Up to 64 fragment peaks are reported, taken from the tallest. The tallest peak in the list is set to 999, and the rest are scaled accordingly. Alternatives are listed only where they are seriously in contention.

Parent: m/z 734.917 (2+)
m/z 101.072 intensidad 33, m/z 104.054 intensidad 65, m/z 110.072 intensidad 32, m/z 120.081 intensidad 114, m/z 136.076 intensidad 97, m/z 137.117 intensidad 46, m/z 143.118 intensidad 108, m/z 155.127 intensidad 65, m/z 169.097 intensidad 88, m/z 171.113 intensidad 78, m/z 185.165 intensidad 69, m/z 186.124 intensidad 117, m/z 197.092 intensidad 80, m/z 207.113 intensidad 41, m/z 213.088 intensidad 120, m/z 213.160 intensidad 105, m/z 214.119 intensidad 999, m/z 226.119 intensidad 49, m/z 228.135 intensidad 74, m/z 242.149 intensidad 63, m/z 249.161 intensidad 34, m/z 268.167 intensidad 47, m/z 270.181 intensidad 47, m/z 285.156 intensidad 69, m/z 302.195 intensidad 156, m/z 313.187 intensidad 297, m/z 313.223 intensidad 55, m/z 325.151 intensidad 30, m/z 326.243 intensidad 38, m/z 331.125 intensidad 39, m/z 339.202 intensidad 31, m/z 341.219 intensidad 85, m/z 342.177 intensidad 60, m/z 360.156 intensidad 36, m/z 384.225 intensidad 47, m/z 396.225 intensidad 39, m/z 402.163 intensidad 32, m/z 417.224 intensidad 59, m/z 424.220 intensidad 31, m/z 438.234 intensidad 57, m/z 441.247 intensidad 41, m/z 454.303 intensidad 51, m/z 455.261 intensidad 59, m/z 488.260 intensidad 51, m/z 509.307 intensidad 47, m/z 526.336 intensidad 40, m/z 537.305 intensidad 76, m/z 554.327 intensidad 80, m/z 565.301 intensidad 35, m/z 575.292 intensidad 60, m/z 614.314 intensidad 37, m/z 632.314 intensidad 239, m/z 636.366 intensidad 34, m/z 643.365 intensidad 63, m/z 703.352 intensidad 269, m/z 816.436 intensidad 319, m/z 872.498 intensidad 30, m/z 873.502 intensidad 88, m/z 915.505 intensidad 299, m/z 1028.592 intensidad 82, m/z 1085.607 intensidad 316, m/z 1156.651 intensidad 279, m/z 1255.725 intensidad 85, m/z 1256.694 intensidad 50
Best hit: VNVAGLVLAGSADFK[Label:13C(6)15N(2)] [secure]
Modifications: a heavy SILAC label on K15
Chemical formula: C60[13C]6H109N15[15N]2O20
Monoisotopic mass: 1467.8177 Da
Matched intensity: 79%
Backbone bonds with an ion: 13 of 14
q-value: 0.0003
Source protein: Eukaryotic peptide chain release factor subunit 1 (ETF1, P62495)
Location: 219-233
Neutral mass: 1467.819 Da
Fragment annotation: 214.12 = b2, 816.44 = y8, 1085.61 = y11, 915.51 = y9, 313.19 = b3, 1156.65 = y12, 703.35 = y7, 632.31 = y6, 302.20 = y2, 186.12 = a2, 120.08 = imm. F, 143.12 = internal VA-CO, 213.16 = internal LV, 341.22 = internal VAGL, 1255.73 = y13, 1028.59 = y10, 554.33 = b6, 197.09 = b2-NH3, 171.11 = internal VA, 537.31 = b6-NH3, 228.14 = internal VAG, 185.17 = internal LV-CO, 285.16 = internal NVA, 155.13 = y1, 242.15 = internal AGL, 342.18 = internal NVAG, 575.29 = y5, 417.22 = y3, 488.26 = y4, 270.18 = internal GLV, 384.23 = b4, 137.12 = y1-H2O, 441.25 = b5, 526.34 = a6, 331.13 = internal GSAD, 326.24 = internal LVL, 636.37 = b7-NH3, 424.22 = b5-NH3

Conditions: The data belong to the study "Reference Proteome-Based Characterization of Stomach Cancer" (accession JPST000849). Sampled organism(s): Homo sapiens. Sample conditions: strain: SNU-1; material: cells; health: stomach cancer; fraction: fraction 7. Protease used: trypsin. Instrument = Q Exactive; fragmentation = HCD.